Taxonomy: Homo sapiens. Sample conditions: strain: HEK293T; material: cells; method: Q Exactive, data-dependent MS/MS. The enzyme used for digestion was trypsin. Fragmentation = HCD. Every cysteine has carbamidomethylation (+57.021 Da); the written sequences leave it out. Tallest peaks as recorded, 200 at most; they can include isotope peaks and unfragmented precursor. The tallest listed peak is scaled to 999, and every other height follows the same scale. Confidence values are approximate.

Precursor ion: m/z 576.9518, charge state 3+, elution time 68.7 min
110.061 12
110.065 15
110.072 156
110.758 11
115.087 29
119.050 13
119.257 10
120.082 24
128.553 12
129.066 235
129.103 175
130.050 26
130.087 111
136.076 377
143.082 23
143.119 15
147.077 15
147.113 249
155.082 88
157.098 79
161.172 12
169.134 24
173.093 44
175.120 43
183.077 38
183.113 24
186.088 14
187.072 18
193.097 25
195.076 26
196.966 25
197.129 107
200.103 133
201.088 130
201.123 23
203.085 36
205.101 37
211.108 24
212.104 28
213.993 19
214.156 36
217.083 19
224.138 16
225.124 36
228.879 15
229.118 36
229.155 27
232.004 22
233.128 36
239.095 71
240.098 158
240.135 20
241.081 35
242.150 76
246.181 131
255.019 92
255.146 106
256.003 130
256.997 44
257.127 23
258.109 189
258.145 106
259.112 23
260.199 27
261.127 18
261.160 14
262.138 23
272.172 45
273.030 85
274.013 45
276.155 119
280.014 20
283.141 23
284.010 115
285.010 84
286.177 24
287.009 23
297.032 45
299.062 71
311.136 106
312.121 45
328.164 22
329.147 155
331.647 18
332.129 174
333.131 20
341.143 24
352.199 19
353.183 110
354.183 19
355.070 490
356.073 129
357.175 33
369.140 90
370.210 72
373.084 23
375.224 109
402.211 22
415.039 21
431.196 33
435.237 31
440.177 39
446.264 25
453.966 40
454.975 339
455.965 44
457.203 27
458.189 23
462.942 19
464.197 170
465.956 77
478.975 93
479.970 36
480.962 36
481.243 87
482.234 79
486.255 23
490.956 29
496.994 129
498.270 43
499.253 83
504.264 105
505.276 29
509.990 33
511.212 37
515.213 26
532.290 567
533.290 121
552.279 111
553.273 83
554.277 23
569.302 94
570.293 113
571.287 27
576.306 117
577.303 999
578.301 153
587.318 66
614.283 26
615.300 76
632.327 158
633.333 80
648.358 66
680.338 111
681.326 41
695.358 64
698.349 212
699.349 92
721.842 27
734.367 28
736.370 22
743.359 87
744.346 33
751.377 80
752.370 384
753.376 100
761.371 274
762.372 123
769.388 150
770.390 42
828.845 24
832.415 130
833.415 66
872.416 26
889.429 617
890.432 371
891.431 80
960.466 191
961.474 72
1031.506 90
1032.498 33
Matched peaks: y1 at 147.11, y2 at 276.16, y3 at 375.22, y4 at 504.26, y5 at 632.33, y6 at 761.37, y7 at 832.42, y8 at 889.43, y9 at 960.47, y10 at 1031.51, y14²⁺ at 744.35, b2 at 242.15, b3 at 370.21, b4 at 499.25, b5 at 570.29, b6 at 698.35, b7 at 769.39, y1-H2O at 129.10, y1-NH3 at 130.09, y2-H2O at 258.15, y4-H2O at 486.26, y5-NH3 at 615.30, y6-H2O at 743.36, b2-H2O at 224.14, b2-NH3 at 225.12, b3-H2O at 352.20, b3-NH3 at 353.18, b4-H2O at 481.24, b5-H2O at 552.28, b6-H2O at 680.34, b6-NH3 at 681.33, b7-H2O at 751.38, a2 at 214.16, int AA-CO at 115.09, int AG at 129.07, int AA at 143.08, int Q[+0.9840]A-CO at 173.09, int AQ at 200.10, int Q[+0.9840]A at 201.09, int EV-CO at 201.12, int EV-H2O at 211.11, int EV at 229.12, int QQ[+0.9840] at 258.11, int QAAG at 328.16, int QQ[+0.9840]A at 329.15, int QEV at 357.18, int QQ[+0.9840]AQ at 457.20, int AEQE at 458.19, int QQ[+0.9840] M+1 at 259.11, y5 M+1 at 633.33, b6 M+1 at 699.35, y6 M+1 at 762.37, b7 M+1 at 770.39, y7 M+1 at 833.42, y8 M+1 at 890.43, y8 M+2 at 891.43, y9 M+1 at 961.47
Suggested sequence: QLQQ[+0.9840]AQAAGAEQEVEK
Estimated confidence: 90%
Alternatives: QLQQAQ[+0.9840]AAGAEQEVEK [5%]
Same sequence; the site is what is uncertain.
Theoretical neutral mass: 1727.8326 Da | Mass error: +0.6 ppm | Intensity explained: 42% | Source protein: Flap endonuclease 1 (FEN1, P39748) | Position in protein: 110-125 | Precursor neutral mass: 1727.834 Da